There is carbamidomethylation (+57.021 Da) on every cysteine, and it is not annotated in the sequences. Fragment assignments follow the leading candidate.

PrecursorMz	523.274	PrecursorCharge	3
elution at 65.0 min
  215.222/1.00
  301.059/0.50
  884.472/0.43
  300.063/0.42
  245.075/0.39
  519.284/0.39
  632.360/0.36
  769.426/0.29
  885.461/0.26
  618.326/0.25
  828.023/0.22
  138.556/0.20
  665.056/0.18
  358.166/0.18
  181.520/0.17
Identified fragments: 519.284 (y5), 632.360 (y6 +I), 769.426 (y7 +H), 884.472 (y8 +D)
Candidates: {"GGVEDLIDHITSGVR": 0.90}
Modified residues: none; Elemental formula: C66H110N20O24; Calculated monoisotopic mass: 1566.8002 Da; Share of listed intensity explained: 28%; Source protein: GMP reductase (guaB1, P9WKI3); Observed mass: 1566.800 Da; Order taken from the database: G1-I7, T11-R15

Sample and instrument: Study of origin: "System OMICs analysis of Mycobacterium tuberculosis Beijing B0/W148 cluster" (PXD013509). Material from Mycobacterium tuberculosis was analysed. The sample: material: cells; medium: Middlebrook 7H9 with OADC; extract: whole-cell lysate, in-gel trypsin digest. Protein digestion was performed with trypsin. Instrument of acquisition: Q Exactive.